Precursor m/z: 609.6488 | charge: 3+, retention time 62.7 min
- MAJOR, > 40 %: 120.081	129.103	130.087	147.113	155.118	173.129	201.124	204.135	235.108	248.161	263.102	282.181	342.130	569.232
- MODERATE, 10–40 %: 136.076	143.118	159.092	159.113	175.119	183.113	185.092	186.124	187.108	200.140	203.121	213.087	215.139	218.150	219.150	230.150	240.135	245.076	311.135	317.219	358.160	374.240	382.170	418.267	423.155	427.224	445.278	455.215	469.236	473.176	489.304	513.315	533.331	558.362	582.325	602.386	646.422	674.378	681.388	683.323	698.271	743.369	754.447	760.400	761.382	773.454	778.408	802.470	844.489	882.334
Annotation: 147.113 y1 +K | 248.161 y2 +T | 533.331 y5 +ATI | 201.124 b2 +IS | 698.271 b7 | 129.103 y1-H2O | 130.087 y1-NH3 | 230.150 y2-H2O | 183.113 b2-H2O | 282.181 b3-H2O | 173.129 a2
Peptide call: ISVMGGEQAANVLATITK + an aluminium ion in place of three protons (+23.958 Da) (site open) (confidence 40%)

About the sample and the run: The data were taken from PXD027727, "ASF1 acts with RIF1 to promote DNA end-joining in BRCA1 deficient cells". This one is from Homo sapiens. Sample conditions: strain: HEK293T; material: cells; genotype: overexpression of SFB-tagged ASF1B; treatment: bait: SFB-ASF1B; extract: tandem affinity purification. Proteolysis: trypsin. The instrument was Q Exactive HF, and the fragmentation method was HCD.